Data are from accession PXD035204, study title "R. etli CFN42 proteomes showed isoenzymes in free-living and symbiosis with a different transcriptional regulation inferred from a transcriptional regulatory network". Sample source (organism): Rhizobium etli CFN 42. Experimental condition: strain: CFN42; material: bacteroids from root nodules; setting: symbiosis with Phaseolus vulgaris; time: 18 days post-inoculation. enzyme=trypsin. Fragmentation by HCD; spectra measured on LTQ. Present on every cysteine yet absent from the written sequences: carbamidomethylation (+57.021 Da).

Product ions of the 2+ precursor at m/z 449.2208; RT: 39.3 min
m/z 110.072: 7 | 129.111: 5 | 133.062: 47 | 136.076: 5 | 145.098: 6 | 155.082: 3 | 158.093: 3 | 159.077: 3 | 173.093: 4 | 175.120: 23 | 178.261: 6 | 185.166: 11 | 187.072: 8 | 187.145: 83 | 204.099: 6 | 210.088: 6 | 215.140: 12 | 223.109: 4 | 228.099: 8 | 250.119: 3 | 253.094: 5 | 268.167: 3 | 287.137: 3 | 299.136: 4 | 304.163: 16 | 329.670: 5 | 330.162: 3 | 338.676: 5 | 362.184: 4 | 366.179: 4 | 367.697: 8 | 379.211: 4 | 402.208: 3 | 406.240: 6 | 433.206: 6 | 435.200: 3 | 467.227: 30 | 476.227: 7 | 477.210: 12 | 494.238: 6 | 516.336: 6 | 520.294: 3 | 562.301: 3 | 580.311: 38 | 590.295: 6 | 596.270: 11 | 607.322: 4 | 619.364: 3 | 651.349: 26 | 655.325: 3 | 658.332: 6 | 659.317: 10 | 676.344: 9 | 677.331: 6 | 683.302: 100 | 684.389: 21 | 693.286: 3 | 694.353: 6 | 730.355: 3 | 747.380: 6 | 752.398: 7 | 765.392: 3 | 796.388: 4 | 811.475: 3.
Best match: TLSYEER, probability 99%
Modifications: none | Cleavages seen: 6 of 6 | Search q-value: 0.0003 | From protein: Transcriptional regulator protein (RHE_CH01345, Q2KAI7) | Order taken from the database: none
Fragment ions: {"y5": 683.302, "a2": 187.145, "y1": 175.120, "y2": 304.163, "b2": 215.140, "y4": 596.270, "y3": 433.206, "immonium Y": 136.076, "y6": 796.388, "y2-NH3": 287.137, "y1-NH3": 158.093}
Likely interfering peptide: GSTALYER, charge 2, m/z 448.73; its peaks: y3 467.227, y4 580.311, y5 651.349, y6 752.398